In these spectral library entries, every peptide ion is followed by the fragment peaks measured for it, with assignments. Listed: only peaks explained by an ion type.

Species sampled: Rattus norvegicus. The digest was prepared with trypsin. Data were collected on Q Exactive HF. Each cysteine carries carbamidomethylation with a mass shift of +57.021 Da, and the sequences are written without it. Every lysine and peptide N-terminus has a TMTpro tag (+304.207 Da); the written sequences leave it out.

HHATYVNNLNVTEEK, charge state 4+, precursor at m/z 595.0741
110.071	12	imm. H
136.076	2	imm. Y
186.123	4	int. VN-CO
203.102	7	int. TE-CO
213.087	2	int. TE-H2O
214.118	3	int. VN
228.134	3	int. NL
229.093	4	int. NN
231.097	6	int. TE
305.214	4	tag ion
342.177	2	int. NNL
414.278	3	a1
442.273	17	b1
451.319	29	y1
551.337	6	a2
562.352	10	y2-H2O
579.331	17	b2
580.362	33	y2
622.374	2	a3
650.369	21	b3
691.394	7	y3-H2O
709.405	24	y3
733.406	19	b4-H2O
751.416	22	b4
792.442	3	y4-H2O
810.452	30	y4
886.484	11	a5
896.469	19	b5-H2O
909.520	4	y5
914.479	31	b5
985.553	10	a6
995.536	2	b6-H2O
1013.547	32	b6
1023.564	3	y6
1099.596	3	a7
1109.578	5	b7-H2O
1127.590	52	b7
1213.639	13	a8
1224.608	16	b8-NH3
1241.633	100	b8
1326.723	5	a9
1337.695	3	b9-NH3
1354.717	26	b9
1440.769	2	a10
1451.734	11	b10-NH3
1468.759	17	b10
1567.829	4	b11
How sure: 99%

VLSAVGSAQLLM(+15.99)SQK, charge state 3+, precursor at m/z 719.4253
200.103	6	int. AQ
214.155	5	int. QL-CO
242.150	7	int. QL
305.214	9	tag ion
344.157	5	int. GSAQ
404.283	8	b1
451.320	100	y1
517.367	6	b2
562.352	5	y2-NH3
579.378	12	y2
586.388	5	b3-H2O
604.399	9	b3
657.425	11	b4-H2O
666.411	36	y3
675.436	47	b4
749.448	21	y4-CH4SO
774.504	51	b5
813.448	19	y4
831.526	31	b6
862.531	14	y5-CH4SO
890.565	6	a7
900.547	24	b7-H2O
918.557	21	b7
926.530	12	y5
971.584	26	b8-H2O
989.596	13	b8
1099.644	6	b9-H2O
1117.654	18	b9
1230.738	18	b10
How sure: 99%

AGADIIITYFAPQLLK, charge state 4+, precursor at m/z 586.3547
120.081	6	imm. F
136.076	12	imm. Y
187.144	2	int. IT-CO
197.128	4	int. IT-H2O
198.124	5	int. PQ-CO
199.180	4	int. II-CO
215.139	3	int. IT
219.113	2	int. FA
226.119	25	int. PQ
227.175	2	int. II
237.123	9	int. TY-CO
265.118	11	int. TY
283.144	5	int. YF-CO
297.156	2	int. APQ
305.214	3	tag ion
311.139	4	int. YF
339.203	11	int. PQL
348.257	1	a1
376.251	4	b1
382.177	3	int. YFA
394.176	2	int. TYF-H2O
410.240	2	int. APQL
412.187	8	int. TYF
433.272	3	b2
451.320	57	y1
452.285	1	int. PQLL
483.224	5	int. TYFA
504.310	6	b3
564.404	49	y2
619.337	99	b4
677.488	29	y3
704.426	7	a5
732.421	100	b5
787.535	3	y4-H2O
788.519	5	y4-NH3
805.546	5	y4
817.510	2	a6
845.505	51	b6
885.572	5	y5-NH3
902.599	44	y5
958.589	9	b7
973.637	6	y6
1041.626	7	b8-H2O
1059.636	9	b8
1204.689	6	b9-H2O
How sure: 99%

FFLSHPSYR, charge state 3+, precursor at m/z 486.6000
110.071	100	imm. H
112.087	4	imm. R-NH3
120.081	20	imm. F
136.076	14	imm. Y
158.092	6	y1-NH3
175.119	26	y1
305.214	7	tag ion
321.156	5	y2-NH3
338.183	4	y2
424.288	8	a1
425.214	11	y3
452.283	38	b1
504.258	3	y4-H2O
505.236	4	y4-NH3
522.267	39	y4
599.351	18	b2
712.435	8	b3
746.358	5	y6
781.457	4	b4-H2O
799.467	6	b4
How sure: 99%

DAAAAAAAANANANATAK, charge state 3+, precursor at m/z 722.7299
115.086	3	int. AA-CO
143.081	4	int. AA
158.092	4	int. AN-CO
186.087	12	int. AN
214.118	3	int. AAA
257.124	7	int. AAN
300.130	3	int. NAN
305.214	5	tag ion
328.161	3	int. AAAN
371.167	5	int. ANAN
420.241	5	b1
451.320	30	y1
491.278	4	b2
522.357	33	y2
562.315	13	b3
605.394	3	y3-H2O
623.404	39	y3
633.352	42	b4
676.431	3	y4-H2O
694.442	21	y4
704.389	84	b5
775.426	100	b6
790.474	2	y5-H2O
791.458	4	y5-NH3
808.484	25	y5
818.468	2	a7
846.463	86	b7
862.495	3	y6-NH3
879.521	12	y6
917.500	51	b8
976.538	5	y7-NH3
988.538	21	b9
993.565	12	y7
1047.575	2	y8-NH3
1064.601	4	y8
1102.580	8	b10
1161.619	3	y9-NH3
1173.617	32	b11
1178.645	4	y9
1270.634	2	b12-NH3
1341.671	6	b13-NH3
1358.697	16	b13
1526.752	4	b15-NH3
1543.777	5	b15
How sure: 99%